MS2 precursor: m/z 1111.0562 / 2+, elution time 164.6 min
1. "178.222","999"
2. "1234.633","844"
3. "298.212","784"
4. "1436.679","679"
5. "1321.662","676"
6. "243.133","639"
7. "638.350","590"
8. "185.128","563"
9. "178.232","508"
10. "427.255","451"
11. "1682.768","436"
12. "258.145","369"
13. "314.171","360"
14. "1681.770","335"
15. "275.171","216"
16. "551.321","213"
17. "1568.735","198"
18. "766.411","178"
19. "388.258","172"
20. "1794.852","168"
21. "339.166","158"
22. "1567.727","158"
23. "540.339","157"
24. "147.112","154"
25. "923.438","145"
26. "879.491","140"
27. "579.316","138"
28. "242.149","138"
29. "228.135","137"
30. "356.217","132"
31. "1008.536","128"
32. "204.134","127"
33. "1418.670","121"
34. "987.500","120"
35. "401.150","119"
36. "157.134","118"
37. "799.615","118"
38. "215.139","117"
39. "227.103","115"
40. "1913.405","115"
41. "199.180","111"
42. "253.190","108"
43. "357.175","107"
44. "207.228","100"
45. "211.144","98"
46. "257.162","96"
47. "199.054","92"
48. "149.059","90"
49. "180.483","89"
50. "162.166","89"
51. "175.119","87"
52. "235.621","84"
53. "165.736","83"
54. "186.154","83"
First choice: ALIELNMDSPEELQSYIQK, 0.99
PTMs: none
Theoretical neutral mass: 2220.0984 Da
Precursor mass error: -0.2 ppm
Explained intensity: 71%
Cleavages seen: 16 of 18
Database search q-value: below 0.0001
Order not fixed by the main ion series: A1-L2, P10-E11
Annotated peaks:
y1+ 147.11
a2+ 157.13
b2+ 185.13
internal IE-CO 215.14
internal PE 227.10
internal LN 228.14
internal LQ 242.15
internal IE 243.13
y2-H2O+ 257.16
y2-NH3+ 258.15
y2+ 275.17
b3+ 298.21
internal ELN-H2O 339.17
internal LIE 356.22
internal ELN 357.18
y3+ 388.26
b4+ 427.26
b5+ 540.34
y4+ 551.32
y5+ 638.35
y6+ 766.41
y7+ 879.49
y8+ 1008.54
y10+ 1234.63
y11+ 1321.66
y12-H2O+ 1418.67
y12+ 1436.68
y13+ 1567.73
y13+ iso1 1568.74
y14+ 1681.77
y14+ iso1 1682.77
y15+ 1794.85

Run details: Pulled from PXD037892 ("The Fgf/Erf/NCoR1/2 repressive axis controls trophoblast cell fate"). The biological material was derived from Mus musculus. Sample details: strain: TSGFP trophoblast stem cell line; material: trophoblast stem cells; genotype: Tbl1x-3xFlag overexpression; treatment: PD0325901; dose: 3 µM; extract: anti-FLAG co-immunoprecipitation of nuclear extract, on-bead digest; method: Orbitrap Fusion Lumos. Protease used: trypsin. The peptide ions were fragmented by HCD.